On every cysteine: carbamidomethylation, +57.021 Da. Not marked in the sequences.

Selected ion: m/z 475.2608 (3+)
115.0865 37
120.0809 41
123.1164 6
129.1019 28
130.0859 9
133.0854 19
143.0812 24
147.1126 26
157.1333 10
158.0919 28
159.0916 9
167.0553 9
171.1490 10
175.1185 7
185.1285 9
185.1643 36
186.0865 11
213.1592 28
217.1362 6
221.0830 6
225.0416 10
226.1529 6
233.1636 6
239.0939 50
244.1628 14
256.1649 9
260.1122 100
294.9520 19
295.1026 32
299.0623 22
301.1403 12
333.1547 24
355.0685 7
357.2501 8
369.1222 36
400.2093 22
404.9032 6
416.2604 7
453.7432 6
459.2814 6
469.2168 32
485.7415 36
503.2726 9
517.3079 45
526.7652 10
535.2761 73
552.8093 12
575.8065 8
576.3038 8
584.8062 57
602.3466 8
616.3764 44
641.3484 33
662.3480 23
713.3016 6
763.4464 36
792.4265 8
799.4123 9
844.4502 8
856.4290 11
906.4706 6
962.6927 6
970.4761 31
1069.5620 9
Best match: AAIVVNGHGM(ox)TPLK
Posterior probability: 0.98
PTMs: oxidation on M10
Theoretical neutral mass: 1422.7653 Da
Explained intensity: 38%
Bonds covered: 9 of 13
From protein: Protein fem-1 homolog B (FEM1B, Q9UK73)
Protein positions: 211-224
Order not fixed by the main ion series: G9-T11, P12-L13
Annotation: 115.0865 a(2), 129.1019 y(1)-H2O, 130.0859 y(1)-NH3, 143.0812 b(2), 147.1126 y(1), 256.1649 b(3), 357.2501 y(3), 400.2093 y(7)^2, 453.7432 y(9)-CH4SO^2, 485.7415 y(9)^2, 503.2726 y(10)-CH4SO^2, 526.7652 y(10)-NH3^2, 535.2761 y(10)^2, 552.8093 y(11)-CH4SO^2, 575.8065 y(11)-H2O^2, 576.3038 y(11)-H2O^2 M+1, 584.8062 y(11)^2, 641.3484 y(12)^2, 662.3480 y(6), 799.4123 y(7), 856.4290 y(8), 970.4761 y(9)

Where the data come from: This one is from Homo sapiens. Enzyme: trypsin. Ions fragmented via HCD.